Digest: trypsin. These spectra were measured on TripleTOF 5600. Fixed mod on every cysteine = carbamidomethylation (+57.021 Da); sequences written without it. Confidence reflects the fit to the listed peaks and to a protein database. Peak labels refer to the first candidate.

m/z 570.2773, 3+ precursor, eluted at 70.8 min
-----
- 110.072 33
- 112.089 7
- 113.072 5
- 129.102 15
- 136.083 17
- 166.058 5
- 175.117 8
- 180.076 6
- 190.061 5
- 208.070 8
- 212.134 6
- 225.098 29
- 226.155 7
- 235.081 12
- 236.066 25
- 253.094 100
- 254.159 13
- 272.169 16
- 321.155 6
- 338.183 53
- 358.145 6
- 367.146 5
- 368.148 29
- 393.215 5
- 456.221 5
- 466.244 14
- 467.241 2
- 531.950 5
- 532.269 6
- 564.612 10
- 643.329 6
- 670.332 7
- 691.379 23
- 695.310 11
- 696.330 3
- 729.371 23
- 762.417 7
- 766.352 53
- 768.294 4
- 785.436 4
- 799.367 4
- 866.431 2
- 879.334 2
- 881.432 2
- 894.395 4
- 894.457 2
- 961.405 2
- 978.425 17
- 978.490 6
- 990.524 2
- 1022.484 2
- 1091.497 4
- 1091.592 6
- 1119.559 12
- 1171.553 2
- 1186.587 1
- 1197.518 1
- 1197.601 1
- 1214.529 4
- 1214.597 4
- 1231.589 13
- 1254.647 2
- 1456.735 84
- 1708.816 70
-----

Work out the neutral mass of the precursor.
It is 1707.810 Da, since (m/z − 1.00728) × 3 gives that value.

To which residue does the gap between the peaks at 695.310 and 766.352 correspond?
The peaks are 71.042 apart, matching alanine (A) with residue mass 71.037.

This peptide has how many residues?
Residue count: 14.

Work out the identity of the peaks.
y1 at 175.117; y2 at 338.183; y5 at 695.310; y6 at 766.352; y8 at 978.425; y10 at 1231.589; y12 at 1456.735; b2 at 253.094; y2-NH3 at 321.155; y8-NH3 at 961.405; b2-H2O at 235.081; a2 at 225.098; precursor-NH3³⁺ at 564.612; precursor at 1708.816; internal PK at 226.155; internal PR at 254.159; internal PME at 358.145; Imm-H at 110.072

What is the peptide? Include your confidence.
  DHPKPRPDAPMEYR [99%]

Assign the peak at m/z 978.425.
It is y8 at m/z 978.425: the last 8 residues (PDAPMEYR), charge 1+.